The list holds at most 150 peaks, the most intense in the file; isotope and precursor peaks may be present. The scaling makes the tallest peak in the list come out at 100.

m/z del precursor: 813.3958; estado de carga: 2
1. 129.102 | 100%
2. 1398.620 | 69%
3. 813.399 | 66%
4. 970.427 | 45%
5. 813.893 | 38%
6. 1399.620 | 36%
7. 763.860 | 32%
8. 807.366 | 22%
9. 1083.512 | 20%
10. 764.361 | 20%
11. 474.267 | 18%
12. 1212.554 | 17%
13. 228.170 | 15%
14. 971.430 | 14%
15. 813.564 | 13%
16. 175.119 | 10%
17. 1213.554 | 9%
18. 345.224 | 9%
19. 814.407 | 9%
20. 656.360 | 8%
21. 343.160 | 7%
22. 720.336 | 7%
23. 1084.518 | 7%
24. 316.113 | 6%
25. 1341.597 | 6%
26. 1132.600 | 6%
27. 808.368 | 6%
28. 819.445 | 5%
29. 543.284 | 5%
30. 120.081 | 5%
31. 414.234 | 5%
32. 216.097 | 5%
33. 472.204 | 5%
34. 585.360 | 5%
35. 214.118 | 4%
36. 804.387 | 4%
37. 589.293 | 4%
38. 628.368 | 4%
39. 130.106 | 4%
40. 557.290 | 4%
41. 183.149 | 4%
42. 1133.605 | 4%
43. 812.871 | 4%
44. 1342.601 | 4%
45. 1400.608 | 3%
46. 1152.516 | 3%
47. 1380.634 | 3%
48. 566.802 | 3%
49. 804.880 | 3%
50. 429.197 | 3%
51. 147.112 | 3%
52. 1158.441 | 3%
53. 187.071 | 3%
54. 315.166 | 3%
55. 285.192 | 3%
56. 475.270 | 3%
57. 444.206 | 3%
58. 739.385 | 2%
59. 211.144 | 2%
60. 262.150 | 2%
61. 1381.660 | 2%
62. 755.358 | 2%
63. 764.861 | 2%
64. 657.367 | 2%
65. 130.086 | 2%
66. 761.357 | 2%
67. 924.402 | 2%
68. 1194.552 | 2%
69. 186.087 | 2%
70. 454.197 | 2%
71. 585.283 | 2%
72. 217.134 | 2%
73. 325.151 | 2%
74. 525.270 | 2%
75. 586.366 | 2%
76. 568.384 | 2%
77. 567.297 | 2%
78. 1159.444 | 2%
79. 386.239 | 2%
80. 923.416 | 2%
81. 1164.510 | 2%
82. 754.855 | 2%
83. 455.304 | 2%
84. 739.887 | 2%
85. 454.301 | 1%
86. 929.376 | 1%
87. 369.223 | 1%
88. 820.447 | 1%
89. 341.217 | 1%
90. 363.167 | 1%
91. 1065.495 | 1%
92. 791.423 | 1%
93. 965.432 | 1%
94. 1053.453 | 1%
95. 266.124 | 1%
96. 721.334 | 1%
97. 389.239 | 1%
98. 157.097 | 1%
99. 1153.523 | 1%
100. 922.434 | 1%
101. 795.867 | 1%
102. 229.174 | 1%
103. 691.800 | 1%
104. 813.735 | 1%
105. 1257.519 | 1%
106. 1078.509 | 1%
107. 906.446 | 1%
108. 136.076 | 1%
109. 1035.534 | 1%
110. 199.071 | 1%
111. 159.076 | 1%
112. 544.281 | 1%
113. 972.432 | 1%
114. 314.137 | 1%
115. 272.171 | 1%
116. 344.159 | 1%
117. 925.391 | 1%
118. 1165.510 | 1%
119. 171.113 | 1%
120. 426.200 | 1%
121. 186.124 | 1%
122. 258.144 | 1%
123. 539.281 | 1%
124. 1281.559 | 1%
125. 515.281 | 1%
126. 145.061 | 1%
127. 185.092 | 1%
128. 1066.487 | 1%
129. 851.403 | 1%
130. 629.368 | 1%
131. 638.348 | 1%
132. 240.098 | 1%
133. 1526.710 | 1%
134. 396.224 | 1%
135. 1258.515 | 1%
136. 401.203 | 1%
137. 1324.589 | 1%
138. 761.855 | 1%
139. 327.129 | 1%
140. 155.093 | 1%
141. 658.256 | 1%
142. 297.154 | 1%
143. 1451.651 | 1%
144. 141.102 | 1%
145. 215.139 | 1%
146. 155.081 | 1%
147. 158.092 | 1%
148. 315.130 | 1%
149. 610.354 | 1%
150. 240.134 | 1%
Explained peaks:
175.119 y1+
345.224 y3+
474.267 y4+
589.293 y5+
720.336 y6+
807.366 y7+
970.427 y8+
1083.512 y9+
1212.554 y10+
1341.597 y11+
1398.620 y12+
1526.710 y13+
763.860 y13++
228.170 b2+
285.192 b3+
414.234 b4+
656.360 b6+
1152.516 b10+
1281.559 b11+
158.092 y1-NH3+
1065.495 y9-H2O+
1194.552 y10-H2O+
754.855 y13-H2O++
211.144 b2-NH3+
396.224 b4-H2O+
525.270 b5-H2O+
638.348 b6-H2O+
386.239 a4+
628.368 a6+
804.387 p-H2O++
813.399 p++
159.076 int(GE-CO)
171.113 int(GI)
186.124 int(KG)
187.071 int(GE)
297.154 int(KGE-H2O)
315.166 int(KGE)
316.113 int(GEE)
429.197 int(GEEI)
444.206 int(KGEE)
136.076 imm Y
229.174 b2+ iso1
475.270 y4+ iso1
629.368 a6+ iso1
657.367 b6+ iso1
721.334 y6+ iso1
755.358 y13-H2O++ iso1
764.361 y13++ iso1
764.861 y13++ iso2
808.368 y7+ iso1
971.430 y8+ iso1
972.432 y8+ iso2
1084.518 y9+ iso1
1153.523 b10+ iso1
1213.554 y10+ iso1
1342.601 y11+ iso1
1399.620 y12+ iso1
Sequence: VKGEEIYSMDEGIR - 0.99
PTMs: none
Formula: C69H112N18O25S
Monoisotopic mass: 1624.7767 Da
Mass error: +0.2 ppm
Bond coverage: 12 of 13
Residues whose order the peaks leave open: G12-I13

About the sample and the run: Organisms in this study: Homo sapiens and Mus musculus. Proteins were digested with trypsin. Instrument of acquisition: Q Exactive.